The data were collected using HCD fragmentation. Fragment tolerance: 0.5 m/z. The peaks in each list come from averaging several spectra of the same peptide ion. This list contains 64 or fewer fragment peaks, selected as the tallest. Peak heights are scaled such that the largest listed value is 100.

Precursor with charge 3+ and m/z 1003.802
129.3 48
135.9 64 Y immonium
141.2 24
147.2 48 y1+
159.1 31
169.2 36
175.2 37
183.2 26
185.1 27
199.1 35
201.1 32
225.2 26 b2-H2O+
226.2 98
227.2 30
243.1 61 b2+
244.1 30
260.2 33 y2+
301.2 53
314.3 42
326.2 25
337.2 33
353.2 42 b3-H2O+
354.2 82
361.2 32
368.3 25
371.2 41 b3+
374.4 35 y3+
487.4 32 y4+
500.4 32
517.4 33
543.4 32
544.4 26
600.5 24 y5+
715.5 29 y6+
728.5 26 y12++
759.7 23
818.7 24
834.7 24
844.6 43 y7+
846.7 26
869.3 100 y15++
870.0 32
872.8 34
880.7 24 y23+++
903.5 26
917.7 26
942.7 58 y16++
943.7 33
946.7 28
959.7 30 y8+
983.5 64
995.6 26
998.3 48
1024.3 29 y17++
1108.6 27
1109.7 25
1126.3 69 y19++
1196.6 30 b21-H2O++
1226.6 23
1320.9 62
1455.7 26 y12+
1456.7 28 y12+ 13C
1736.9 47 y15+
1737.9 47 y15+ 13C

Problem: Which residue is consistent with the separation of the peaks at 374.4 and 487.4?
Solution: The separation is 113.0, consistent with leucine or isoleucine (L/I) at residue mass 113.1.

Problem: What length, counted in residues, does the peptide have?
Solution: 26 amino acid residues.

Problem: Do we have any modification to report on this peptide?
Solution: No.

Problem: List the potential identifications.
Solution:
* QNQPAGYGFYFPAIDDHEDEDILNLK 0.99

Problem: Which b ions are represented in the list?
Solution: b2 and b3.